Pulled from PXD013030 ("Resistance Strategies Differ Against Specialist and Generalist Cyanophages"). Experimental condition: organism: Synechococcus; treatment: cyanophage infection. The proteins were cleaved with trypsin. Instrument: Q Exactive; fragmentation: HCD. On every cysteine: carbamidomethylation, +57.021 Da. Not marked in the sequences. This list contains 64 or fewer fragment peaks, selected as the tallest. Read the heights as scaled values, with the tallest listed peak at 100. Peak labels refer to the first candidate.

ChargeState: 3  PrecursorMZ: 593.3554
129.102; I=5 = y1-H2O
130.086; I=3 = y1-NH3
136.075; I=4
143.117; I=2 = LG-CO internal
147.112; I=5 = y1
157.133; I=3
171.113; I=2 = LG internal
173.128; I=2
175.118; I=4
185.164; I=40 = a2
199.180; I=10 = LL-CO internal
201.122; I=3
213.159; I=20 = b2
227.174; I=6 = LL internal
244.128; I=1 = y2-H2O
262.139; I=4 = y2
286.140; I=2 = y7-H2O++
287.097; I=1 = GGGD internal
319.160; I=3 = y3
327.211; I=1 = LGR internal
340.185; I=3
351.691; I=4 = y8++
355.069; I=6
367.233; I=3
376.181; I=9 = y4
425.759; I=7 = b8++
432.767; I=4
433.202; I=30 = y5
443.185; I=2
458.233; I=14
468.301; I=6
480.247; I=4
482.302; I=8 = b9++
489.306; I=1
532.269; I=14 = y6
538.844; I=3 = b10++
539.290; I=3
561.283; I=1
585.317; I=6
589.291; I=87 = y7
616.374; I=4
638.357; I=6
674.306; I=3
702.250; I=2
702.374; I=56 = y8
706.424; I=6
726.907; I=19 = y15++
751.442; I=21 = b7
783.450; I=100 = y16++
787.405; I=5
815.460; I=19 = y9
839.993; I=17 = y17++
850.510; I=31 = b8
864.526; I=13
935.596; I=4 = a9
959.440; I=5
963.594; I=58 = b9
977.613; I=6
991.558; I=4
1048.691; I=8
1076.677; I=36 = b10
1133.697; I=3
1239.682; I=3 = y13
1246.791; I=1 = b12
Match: VLLGRPDVLIIGVGGGDK (0.99)
Modified residues: none
Elemental formula: C80H140N22O23
Bond coverage: 15 of 17
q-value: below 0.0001
Order taken from the database: G4-R5, P6-D7